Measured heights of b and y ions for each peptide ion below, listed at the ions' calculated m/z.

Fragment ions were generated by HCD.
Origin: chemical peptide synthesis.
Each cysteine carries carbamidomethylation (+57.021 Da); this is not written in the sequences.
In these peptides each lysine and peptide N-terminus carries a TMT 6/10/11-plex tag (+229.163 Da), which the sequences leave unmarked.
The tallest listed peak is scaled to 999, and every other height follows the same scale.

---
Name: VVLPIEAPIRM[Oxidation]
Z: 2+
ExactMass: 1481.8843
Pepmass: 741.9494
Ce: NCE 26
MZ: [166.05,329.24,428.31,471.76,532.29,541.39,603.33,659.43,751.53,880.57,942.51,951.61,1055.59,1154.66]
intensity: [30,549,450,30,50,999,480,360,40,410,480,120,130,170]
label: ["y1","b1","b2","y8^2","y4","b3","y5","b10^2","b5","b6","y8","b7","y9","y10"]

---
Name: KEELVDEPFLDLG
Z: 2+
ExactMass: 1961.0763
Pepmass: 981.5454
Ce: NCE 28
MZ: [189.12,417.23,586.85,651.37,661.36,699.90,716.47,773.43,790.40,829.97,845.51,887.49,944.03,958.60,1057.67,1172.69,1301.74]
intensity: [30,20,420,330,140,160,10,440,30,290,20,999,210,20,40,70,90]
label: ["y2","y4","b6^2","b7^2","y6","b8^2","b2","b9^2","y7","b10^2","b3","b11^2","b12^2","b4","b5","b6","b7"]

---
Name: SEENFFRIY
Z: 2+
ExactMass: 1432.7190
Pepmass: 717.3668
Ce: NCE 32
MZ: [182.08,295.17,317.20,446.24,451.27,570.29,575.29,598.33,626.83,689.33,745.40,836.40,859.45,983.47,988.49,1117.53]
intensity: [50,90,100,190,60,999,240,90,220,460,70,559,200,210,150,110]
label: ["y1","y2","b1","b2","y3","b7^2","b3","y4","b8^2","b4","y5","b5","y6","b6","y7","y8"]

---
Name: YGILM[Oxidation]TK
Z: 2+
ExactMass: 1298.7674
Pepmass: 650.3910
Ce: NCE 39
MZ: [376.28,393.23,450.26,477.32,563.34,624.36,676.42,737.44,823.46,907.55]
intensity: [899,500,999,440,959,30,519,30,20,20]
label: ["y1","b1","b2","y2","b3","y3","b4","y4","b5","y6"]

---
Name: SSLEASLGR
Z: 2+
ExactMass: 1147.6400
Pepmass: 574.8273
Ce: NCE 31
MZ: [175.12,232.14,317.20,345.22,404.23,432.26,503.29,517.32,632.34,646.36,717.40,745.42,804.43,832.45,917.51,974.54]
intensity: [519,70,230,60,190,70,889,250,150,999,470,180,959,460,390,549]
label: ["y1","y2","b1","y3","b2","y4","y5","b3","y6","b4","b5","y7","b6","y8","b7","b8"]

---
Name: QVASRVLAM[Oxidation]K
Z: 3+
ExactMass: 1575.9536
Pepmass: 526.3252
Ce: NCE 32
MZ: [262.16,297.68,354.22,358.23,376.28,386.24,403.75,435.77,457.30,492.31,523.31,525.32,527.83,528.33,560.84,594.35,601.35,610.37,615.37,707.43,806.50]
intensity: [84,169,127,549,774,900,70,169,408,239,549,70,169,436,253,619,155,999,84,197,113]
label: ["y2^2","y3^2","y4^2","b1","y1","b5^2","y5^2","b6^2","b2","b7^2","y2","y7^2","b8^2","b3","y8^2","y3","b9^2","y9^2","b4","y4","y5"]

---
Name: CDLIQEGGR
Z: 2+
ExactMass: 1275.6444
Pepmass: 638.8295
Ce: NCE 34
MZ: [175.12,289.16,390.20,418.20,505.23,546.26,618.31,659.35,731.40,772.43,859.45,887.46,988.50]
intensity: [461,845,230,77,999,154,768,154,461,461,230,154,77]
label: ["y1","y3","b1","y4","b2","y5","b3","y6","b4","y7","b5","y8","b6"]

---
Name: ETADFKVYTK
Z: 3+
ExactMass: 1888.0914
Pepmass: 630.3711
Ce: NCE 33
MZ: [359.21,376.28,460.26,477.32,531.30,548.86,575.83,622.39,625.36,640.39,646.32,679.91,706.89,715.43,739.46,757.42,765.95,793.39]
intensity: [100,70,30,70,20,40,150,999,190,150,470,40,60,40,60,40,120,10]
label: ["b1","y1","b2","y2","b3","y5^2","b6^2","y6^2","b7^2","y3","b4","y7^2","b8^2","y8^2","y4","b9^2","y9^2","b5"]

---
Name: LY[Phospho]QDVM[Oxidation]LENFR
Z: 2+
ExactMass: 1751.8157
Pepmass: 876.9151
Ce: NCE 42
MZ: [175.12,322.19,343.25,436.23,565.27,586.28,678.36,714.34,829.37,928.44,1075.47]
intensity: [759,260,879,529,130,350,180,160,999,270,30]
label: ["y1","y2","b1","y3","y4","b2","y5","b3","b4","b5","b6"]

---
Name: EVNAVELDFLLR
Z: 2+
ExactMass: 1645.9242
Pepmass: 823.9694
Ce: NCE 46
MZ: [175.12,288.20,359.21,401.29,458.28,548.36,572.32,643.36,663.38,742.43,776.47,871.47,905.51,984.56,1004.58,1075.61,1099.58,1189.66,1288.73]
intensity: [999,120,989,80,320,809,719,839,40,400,110,350,40,20,50,30,240,40,50]
label: ["y1","y2","b1","y3","b2","y4","b3","b4","y5","b5","y6","b6","y7","b7","y8","y9","b8","y10","y11"]